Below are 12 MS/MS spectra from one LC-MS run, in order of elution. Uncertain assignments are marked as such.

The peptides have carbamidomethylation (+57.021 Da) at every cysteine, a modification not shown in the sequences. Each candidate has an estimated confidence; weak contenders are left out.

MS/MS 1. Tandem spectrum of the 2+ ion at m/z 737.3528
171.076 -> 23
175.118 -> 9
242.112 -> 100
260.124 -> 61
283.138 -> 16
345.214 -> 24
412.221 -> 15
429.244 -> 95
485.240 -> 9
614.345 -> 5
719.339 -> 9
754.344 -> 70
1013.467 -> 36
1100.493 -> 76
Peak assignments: 171.08 = b2-H2O, 242.11 = b3-H2O, 260.12 = b3, 485.24 = y4, 754.34 = y7, 1013.47 = y10, 1100.49 = y11
Proposed peptide: STAISGTTPGDHNSK as its M+1 isotope
Match confidence: good, 90%
Calculated monoisotopic mass: 1471.6903 Da
Bonds covered: 5 of 14
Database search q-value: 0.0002

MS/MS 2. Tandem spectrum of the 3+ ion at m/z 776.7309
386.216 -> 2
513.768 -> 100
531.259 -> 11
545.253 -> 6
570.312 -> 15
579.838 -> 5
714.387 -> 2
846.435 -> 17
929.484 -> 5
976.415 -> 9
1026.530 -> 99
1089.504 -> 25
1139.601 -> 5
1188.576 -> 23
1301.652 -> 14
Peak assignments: 386.22 = y3, 513.77 = y10++, 545.25 = b11++, 570.31 = y11++, 714.39 = y6, 929.48 = y9, 976.42 = b10, 1026.53 = y10, 1089.50 = b11, 1139.60 = y11, 1188.58 = b12, 1301.65 = b13
Proposed peptide: SEEESKTAGGIVLPGSAAEKPNR as its M+1 isotope
Match confidence: good, 90%
Calculated monoisotopic mass: 2326.1765 Da
Bonds covered: 7 of 22
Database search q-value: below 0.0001

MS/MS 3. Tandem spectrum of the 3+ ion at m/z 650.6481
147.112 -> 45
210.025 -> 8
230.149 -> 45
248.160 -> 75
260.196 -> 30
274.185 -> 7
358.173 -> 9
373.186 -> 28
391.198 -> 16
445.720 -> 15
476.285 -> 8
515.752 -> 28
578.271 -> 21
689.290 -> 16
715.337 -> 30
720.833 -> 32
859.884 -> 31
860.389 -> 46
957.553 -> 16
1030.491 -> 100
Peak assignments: 147.11 = y1, 230.15 = b2, 248.16 = y2, 358.17 = y6++, 515.75 = y9++, 578.27 = y5, 715.34 = y6, 720.83 = y12++, 859.88 = y14++, 860.39 = y14++ M+1, 1030.49 = y9
Proposed peptide: TKFMHCLPAFHNSETK as its M+2 isotope
Match confidence: good, 90%
Calculated monoisotopic mass: 1946.9131 Da
Bonds covered: 7 of 15
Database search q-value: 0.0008

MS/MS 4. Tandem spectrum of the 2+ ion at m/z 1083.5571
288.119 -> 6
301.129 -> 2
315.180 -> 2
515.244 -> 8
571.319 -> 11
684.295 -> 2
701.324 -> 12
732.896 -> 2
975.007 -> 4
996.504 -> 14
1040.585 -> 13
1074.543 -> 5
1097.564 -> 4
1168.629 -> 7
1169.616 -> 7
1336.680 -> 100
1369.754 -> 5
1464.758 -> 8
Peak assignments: 288.12 = b3, 301.13 = internal NW, 315.18 = internal WK, 515.24 = b5, 571.32 = y5, 684.30 = b6-NH3, 701.32 = b6, 732.90 = y14++, 975.01 = y18++, 996.50 = y9, 1074.54 = precursor-NH3++, 1097.56 = y10, 1169.62 = b11, 1336.68 = y13, 1464.76 = y14
Proposed peptide: TDALNWKPAATPQAEPIEGR as its M+1 isotope
Match confidence: good, 90%
Calculated monoisotopic mass: 2164.0913 Da
Bonds covered: 8 of 19
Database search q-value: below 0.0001

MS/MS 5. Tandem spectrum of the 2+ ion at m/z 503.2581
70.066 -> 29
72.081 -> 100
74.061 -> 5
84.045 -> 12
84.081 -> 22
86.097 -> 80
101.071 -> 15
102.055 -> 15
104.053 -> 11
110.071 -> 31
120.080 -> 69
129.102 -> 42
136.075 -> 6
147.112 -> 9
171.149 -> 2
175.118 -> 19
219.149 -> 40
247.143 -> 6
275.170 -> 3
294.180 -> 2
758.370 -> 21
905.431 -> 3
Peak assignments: 72.08 = immonium V, 74.06 = immonium T, 84.05 = immonium E-H2O, 84.08 = immonium K-NH3, 102.06 = immonium E, 120.08 = immonium F, 129.10 = y1-H2O, 136.08 = immonium Y, 147.11 = y1, 219.15 = a2, 247.14 = b2, 294.18 = y2, 758.37 = y6, 905.43 = y7
Proposed peptide: VFAETYFK as its M+1 isotope
Match confidence: fair, 75%

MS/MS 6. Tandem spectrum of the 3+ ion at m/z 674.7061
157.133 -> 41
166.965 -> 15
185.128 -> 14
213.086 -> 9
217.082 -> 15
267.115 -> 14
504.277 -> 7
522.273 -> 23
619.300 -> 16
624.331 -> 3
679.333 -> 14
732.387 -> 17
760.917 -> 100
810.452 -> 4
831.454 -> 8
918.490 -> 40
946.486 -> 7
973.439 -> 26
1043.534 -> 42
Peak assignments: 504.28 = y4, 522.27 = y9++, 619.30 = y5, 732.39 = y6, 831.45 = y7, 946.49 = y8, 1043.53 = y9
Proposed peptide: VKHVNSVLTPDVLDESIR as its M+1 isotope
Match confidence: good, 90%
Calculated monoisotopic mass: 2020.0953 Da
Bonds covered: 6 of 17
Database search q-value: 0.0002

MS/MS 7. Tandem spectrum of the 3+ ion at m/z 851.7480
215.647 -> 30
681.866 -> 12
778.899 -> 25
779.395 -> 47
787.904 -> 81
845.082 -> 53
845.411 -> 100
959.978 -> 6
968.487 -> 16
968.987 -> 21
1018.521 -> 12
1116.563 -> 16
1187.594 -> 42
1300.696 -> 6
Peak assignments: 215.65 = y3++, 681.87 = y12++, 778.90 = y14-H2O++, 779.40 = y14-NH3++, 787.90 = y14++, 845.08 = precursor-H2O+++, 845.41 = y15++, 959.98 = y17-NH3++, 968.49 = y17++, 968.99 = y17++ M+1
Proposed peptide: EGMAQVVFDPDRAETFAAADRVR as its M+2 isotope
Match confidence: tentative, 55%

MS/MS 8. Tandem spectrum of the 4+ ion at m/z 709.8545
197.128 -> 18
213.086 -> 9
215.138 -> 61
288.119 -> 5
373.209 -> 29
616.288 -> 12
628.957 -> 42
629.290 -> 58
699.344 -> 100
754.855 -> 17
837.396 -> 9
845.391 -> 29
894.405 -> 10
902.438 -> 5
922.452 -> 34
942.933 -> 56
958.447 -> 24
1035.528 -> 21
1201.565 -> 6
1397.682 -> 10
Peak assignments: 616.29 = y4, 699.34 = y11++, 754.86 = y12-H2O++, 845.39 = y13++, 958.45 = y7, 1201.57 = y9, 1397.68 = y11
Proposed peptide: QLGIYSSVGQLYEPVDKDQVMFYR as its M+1 isotope
Match confidence: tentative, 60%

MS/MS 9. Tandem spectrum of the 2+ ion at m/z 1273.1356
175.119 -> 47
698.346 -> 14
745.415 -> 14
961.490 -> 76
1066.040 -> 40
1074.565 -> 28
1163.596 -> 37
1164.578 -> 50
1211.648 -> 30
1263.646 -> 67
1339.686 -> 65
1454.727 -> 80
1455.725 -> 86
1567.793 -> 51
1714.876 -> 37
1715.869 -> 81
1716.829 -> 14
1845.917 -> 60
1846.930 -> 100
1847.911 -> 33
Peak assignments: 175.12 = y1, 698.35 = b7, 745.42 = y6, 961.49 = y8, 1074.57 = y9, 1211.65 = y10, 1339.69 = y11, 1454.73 = y12, 1455.73 = y12 M+1, 1567.79 = y13, 1714.88 = y14, 1715.87 = y14 M+1, 1845.92 = y15, 1846.93 = y15 M+1
Proposed peptide: AINDGQVMFIDQHLSETVEQLR as its M+2 isotope
Match confidence: good, 90%
Calculated monoisotopic mass: 2542.2486 Da
Bonds covered: 10 of 21
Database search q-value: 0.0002

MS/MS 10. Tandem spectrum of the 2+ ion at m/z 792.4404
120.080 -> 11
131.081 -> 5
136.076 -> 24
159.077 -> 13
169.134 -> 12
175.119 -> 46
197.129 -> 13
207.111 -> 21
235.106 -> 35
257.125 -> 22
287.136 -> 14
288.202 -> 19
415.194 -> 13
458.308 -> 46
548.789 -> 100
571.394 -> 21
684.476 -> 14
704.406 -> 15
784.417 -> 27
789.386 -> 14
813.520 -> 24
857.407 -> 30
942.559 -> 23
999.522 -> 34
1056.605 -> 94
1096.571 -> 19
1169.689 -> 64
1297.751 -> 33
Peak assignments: 131.08 = a2, 159.08 = b2, 175.12 = y1, 257.13 = internal QQ, 287.14 = b3, 288.20 = y2, 415.19 = b4, 458.31 = y4, 571.39 = y5, 684.48 = y6, 704.41 = y12-H2O++, 813.52 = y7, 942.56 = y8, 1056.61 = y9, 1169.69 = y10, 1297.75 = y11
Proposed peptide: SAQQLNEQ[Deamidated]LLGLLR
Match confidence: firm, 99%
Calculated monoisotopic mass: 1582.8679 Da
Bonds covered: 11 of 13
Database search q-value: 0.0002

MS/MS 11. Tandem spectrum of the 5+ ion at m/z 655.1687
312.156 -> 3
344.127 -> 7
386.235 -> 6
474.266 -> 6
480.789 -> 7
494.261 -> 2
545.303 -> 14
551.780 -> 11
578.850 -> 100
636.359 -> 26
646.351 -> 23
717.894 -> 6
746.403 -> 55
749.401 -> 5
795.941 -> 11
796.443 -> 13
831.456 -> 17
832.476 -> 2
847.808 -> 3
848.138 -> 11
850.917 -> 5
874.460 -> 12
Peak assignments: 312.16 = b3-H2O, 386.24 = y10+++, 480.79 = y8++, 578.85 = y10++, 636.36 = y11++, 717.89 = y12++, 746.40 = y13++, 795.94 = y14++, 796.44 = b15-H2O++, 831.46 = y15++, 847.81 = y23+++, 848.14 = y23+++ M+1
Proposed peptide: ELSLSLSPEALDKLIAVGYDPVYGARPLKR as its M+1 isotope
Match confidence: good, 90%
Calculated monoisotopic mass: 3269.8024 Da
Bonds covered: 8 of 29
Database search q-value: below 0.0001

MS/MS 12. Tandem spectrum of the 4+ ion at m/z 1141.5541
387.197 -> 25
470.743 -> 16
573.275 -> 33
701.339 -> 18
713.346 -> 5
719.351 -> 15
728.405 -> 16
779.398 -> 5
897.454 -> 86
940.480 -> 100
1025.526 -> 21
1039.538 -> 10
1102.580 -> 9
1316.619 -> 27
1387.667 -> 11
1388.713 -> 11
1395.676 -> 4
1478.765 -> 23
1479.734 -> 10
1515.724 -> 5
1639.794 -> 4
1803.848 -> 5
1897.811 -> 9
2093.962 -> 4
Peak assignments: 387.20 = y3, 573.28 = y4, 701.34 = y5, 713.35 = b7-H2O, 897.45 = y7, 1387.67 = y11, 1515.72 = y12
Proposed peptide: VLMGLGCELAQGYCIARPMPASDVQAWAQAYQQPVQWRDP as its M+2 isotope
Match confidence: tentative, 55%

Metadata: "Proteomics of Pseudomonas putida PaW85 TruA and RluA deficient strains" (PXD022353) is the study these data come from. The analysed material came from Pseudomonas putida KT2440. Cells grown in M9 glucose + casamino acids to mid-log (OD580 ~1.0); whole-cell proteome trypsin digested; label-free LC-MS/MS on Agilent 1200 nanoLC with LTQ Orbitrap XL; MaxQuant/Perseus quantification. Conditions of this sample: strain: PaW85 (KT2440 isogenic); material: whole cells; genotype: rluA deletion; medium: M9 glucose + casamino acids; time: mid-log phase. The enzyme used for digestion was trypsin. Spectra were acquired on LTQ Orbitrap XL.